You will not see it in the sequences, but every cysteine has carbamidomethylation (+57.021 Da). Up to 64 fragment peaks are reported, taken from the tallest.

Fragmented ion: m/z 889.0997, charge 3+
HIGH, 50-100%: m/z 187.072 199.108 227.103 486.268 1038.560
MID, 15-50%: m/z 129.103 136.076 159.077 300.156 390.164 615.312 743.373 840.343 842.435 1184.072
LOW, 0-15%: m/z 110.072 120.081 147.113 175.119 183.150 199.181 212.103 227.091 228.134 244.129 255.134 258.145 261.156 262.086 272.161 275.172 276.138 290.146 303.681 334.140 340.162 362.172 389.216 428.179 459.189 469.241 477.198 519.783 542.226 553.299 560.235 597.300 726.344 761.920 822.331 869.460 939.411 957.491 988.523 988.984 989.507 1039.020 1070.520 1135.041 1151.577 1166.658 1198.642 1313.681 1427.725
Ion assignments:
mz,ion
120.081,F immonium
129.103,y1-H2O
136.076,Y immonium
147.113,y1
159.077,a2
187.072,b2
199.108,int. PE-CO
212.103,int. PN
227.103,int. PE
228.134,int. VQ
258.145,y2-NH3
262.086,int. NM[Oxidation]
272.161,a3
275.172,y2
276.138,int. M[Oxidation]K
300.156,b3
340.162,int. PNQ
362.172,int. FDV
389.216,y3
390.164,int. PEY
469.241,y4-NH3
477.198,int. PEYS
486.268,y4
519.783,y9²⁺
553.299,int. PVVQE
597.300,y5-H2O
615.312,y5
726.344,y6-NH3
743.373,y6
842.435,y7
988.984,y17²⁺
1038.560,y9
1070.520,y18²⁺
1135.041,y19²⁺
1166.658,y10
1313.681,y11
1427.725,y12
Candidate sequences: {"DALPEYSTFDVNM[Oxidation]KPVVQEPNQK": 0.99}
Modified residues: oxidation on M13 | Molecular formula: C117H181N29O40S | Bond coverage: 16 of 22 | From protein: Large ribosomal subunit protein bL19m (MRPL19, P49406) | Protein positions: 192-214 | Precursor neutral mass: 2664.277 Da

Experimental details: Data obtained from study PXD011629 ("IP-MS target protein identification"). Recorded for this sample: material: SDS-PAGE gel band of immunoprecipitate; treatment: immunoprecipitation with monoclonal antibody; extract: antibody pull-down, in-gel digest. Proteolysis was carried out with trypsin. Ion dissociation was performed by HCD.